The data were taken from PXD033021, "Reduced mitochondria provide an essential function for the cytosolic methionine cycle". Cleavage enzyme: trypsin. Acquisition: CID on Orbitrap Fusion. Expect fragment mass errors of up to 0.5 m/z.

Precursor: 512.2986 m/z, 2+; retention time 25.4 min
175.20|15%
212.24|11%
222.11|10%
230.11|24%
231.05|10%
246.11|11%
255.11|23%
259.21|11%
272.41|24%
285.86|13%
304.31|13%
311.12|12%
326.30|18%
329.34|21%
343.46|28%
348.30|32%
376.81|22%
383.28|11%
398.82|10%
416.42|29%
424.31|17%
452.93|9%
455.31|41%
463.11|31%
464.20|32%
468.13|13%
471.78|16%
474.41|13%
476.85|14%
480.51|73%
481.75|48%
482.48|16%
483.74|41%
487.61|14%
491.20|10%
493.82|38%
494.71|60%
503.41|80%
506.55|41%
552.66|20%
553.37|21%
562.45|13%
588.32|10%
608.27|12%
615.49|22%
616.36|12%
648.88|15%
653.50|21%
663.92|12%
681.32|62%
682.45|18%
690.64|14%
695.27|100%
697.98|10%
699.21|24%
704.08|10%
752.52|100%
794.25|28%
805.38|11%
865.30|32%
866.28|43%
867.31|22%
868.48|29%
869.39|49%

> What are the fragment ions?
y1	175.20
y2	272.41
y3	343.46
y5	608.27
y6	695.27
y6++	348.30
b1	329.34
b2	416.42
b3	553.37
b4	681.32
b5	752.52
y3-NH3	326.30
precursor-H2O++	503.41
b4 isotope	682.45

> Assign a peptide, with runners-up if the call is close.
(tmt)-VSHQAPR - very high, 98%